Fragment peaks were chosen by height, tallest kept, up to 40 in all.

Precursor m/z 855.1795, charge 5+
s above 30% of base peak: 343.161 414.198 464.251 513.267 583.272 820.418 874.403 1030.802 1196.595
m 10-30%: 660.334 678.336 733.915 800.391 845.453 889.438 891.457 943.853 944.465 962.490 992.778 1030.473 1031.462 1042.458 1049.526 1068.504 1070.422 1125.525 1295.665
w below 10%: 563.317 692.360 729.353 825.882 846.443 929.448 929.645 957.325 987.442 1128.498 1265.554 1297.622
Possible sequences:
#1 NC(+57.02)MSEFMGLILGSYEAKEEGFMPGGASLHSMMTPHGPDR: 0.60
Precursor neutral mass: 4270.861 Da
Peak annotations: y_6 (678.336), y_10 (1128.498), y_11 (1265.554), y_16++ (825.882), y_17++ (874.403), y_17+++ (583.272), y_28+++ (992.778), y_29+++ (1030.473), b_8 (957.325), b_9 (1070.422), y_29+++ iso1 (1030.802)

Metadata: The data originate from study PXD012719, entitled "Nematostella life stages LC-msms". Sample organism: Nematostella vectensis. Cleaved with trypsin. Mass spectrometer: Q Exactive. Fragmentation method: HCD.